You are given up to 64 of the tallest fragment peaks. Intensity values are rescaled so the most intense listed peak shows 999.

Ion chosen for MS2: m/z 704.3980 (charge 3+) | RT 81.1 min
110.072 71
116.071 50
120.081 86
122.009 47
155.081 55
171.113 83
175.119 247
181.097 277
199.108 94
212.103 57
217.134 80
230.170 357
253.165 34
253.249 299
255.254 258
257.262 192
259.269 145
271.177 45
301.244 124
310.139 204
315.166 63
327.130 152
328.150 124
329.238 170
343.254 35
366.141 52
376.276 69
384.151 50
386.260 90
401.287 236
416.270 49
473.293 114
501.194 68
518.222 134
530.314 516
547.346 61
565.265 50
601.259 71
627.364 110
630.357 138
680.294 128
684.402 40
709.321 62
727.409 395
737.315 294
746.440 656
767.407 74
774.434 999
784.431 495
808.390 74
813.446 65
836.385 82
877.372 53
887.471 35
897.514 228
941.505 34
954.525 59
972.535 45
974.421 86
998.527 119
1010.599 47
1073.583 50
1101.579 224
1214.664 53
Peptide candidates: {"(tmt)-VGSGPFPTEILGPGGDLLR": "firm"}
PTMs: a TMT 6/10/11-plex tag on the N-terminus
Molecular formula: C93[13C]4H156N23[15N]O28
Monoisotopic mass: 2110.1625 Da
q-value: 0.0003
Taxon: Pisum sativum
Peaks accounted for:
110.072 71 ?
116.071 50 ?
120.081 86 immonium F
122.009 47 ?
155.081 55 int. GP
171.113 83 int. LG
175.119 247 y_1+
181.097 277 int. PT-H2O
199.108 94 int. PT
212.103 57 int. GPG
217.134 80 ?
230.170 357 cleaved tag
253.165 34 ?
253.249 299 ?
255.254 258 ?
257.262 192 ?
259.269 145 ?
271.177 45 y_2-NH3+
301.244 124 a_1+
310.139 204 int. PTE-H2O
315.166 63 ?
327.130 152 int. PGGD
328.150 124 int. PTE
329.238 170 b_1+
343.254 35 ?
366.141 52 ?
376.276 69 ?
384.151 50 ?
386.260 90 b_2+
401.287 236 y_3+
416.270 49 ?
473.293 114 b_3+
501.194 68 ?
518.222 134 ?
530.314 516 b_4+
547.346 61 ?
565.265 50 ?
601.259 71 ?
627.364 110 b_5+
630.357 138 y_6+
680.294 128 ?
684.402 40 ?
709.321 62 ?
727.409 395 y_7+
737.315 294 ?
746.440 656 a_6+
767.407 74 y_8-NH3+
774.434 999 b_6+
784.431 495 y_8+
808.390 74 ?
813.446 65 ?
836.385 82 ?
877.372 53 ?
887.471 35 ?
897.514 228 y_9+
941.505 34 ?
954.525 59 b_8-H2O+
972.535 45 b_8+
974.421 86 ?
998.527 119 ?
1010.599 47 y_10+
1073.583 50 a_9+
1101.579 224 b_9+
1214.664 53 b_10+

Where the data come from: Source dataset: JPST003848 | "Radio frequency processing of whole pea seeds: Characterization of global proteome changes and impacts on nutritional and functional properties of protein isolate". Derived from Lathyrus oleraceus subsp. oleraceus. Conditions of this sample: material: seed protein isolate. Proteolysis: trypsin. MS used: Q Exactive.